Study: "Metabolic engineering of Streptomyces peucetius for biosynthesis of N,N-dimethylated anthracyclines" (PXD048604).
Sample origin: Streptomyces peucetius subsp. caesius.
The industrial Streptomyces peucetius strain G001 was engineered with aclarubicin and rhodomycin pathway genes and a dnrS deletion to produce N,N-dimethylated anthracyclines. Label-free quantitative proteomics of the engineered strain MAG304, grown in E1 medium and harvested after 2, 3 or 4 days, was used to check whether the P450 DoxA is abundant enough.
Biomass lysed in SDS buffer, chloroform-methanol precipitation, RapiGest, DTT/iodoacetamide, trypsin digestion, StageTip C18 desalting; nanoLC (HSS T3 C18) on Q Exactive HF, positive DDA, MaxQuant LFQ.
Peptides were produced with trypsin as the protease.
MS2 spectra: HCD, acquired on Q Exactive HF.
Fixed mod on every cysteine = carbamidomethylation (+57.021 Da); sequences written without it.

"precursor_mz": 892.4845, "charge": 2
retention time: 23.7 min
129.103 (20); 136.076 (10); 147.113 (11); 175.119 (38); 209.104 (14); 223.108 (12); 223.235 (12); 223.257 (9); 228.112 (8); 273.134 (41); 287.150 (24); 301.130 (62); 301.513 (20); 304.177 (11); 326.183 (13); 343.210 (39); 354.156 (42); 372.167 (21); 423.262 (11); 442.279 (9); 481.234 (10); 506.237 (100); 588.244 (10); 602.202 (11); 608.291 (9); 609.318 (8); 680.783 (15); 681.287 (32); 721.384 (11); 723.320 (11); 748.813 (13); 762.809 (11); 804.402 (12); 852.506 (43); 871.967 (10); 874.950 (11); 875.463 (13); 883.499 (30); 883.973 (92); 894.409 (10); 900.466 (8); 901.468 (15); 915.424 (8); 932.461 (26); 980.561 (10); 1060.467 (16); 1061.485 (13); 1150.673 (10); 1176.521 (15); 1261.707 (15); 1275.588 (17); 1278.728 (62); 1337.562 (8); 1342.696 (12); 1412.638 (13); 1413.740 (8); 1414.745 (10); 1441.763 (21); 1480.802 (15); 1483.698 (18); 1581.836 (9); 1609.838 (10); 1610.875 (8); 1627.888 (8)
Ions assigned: 175.119 is y1+; 287.150 is b2-NH3+; 304.177 is b2+; 326.183 is y3-NH3+; 343.210 is y3+; 442.279 is y4+; 506.237 is b4+; 721.384 is b13++; 804.402 is b7+; 852.506 is y8+; 883.973 is prec-NH3++; 915.424 is b8-NH3+; 932.461 is b8+; 980.561 is y9+; 1150.673 is y11+; 1261.707 is y12-NH3+; 1278.728 is y12+; 1342.696 is b12+; 1441.763 is b13+; 1480.802 is y14+; 1609.838 is b15+
Putative peptide: FRSDQGLQPGQKVPAR (very high)
Modified residues: none
Formula: C77H126N26O23
Calculated mass: 1782.9489 Da
Cleavages seen: 8 of 15
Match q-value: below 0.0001
Taxon: Streptomyces peucetius
Observed mass: 1782.954 Da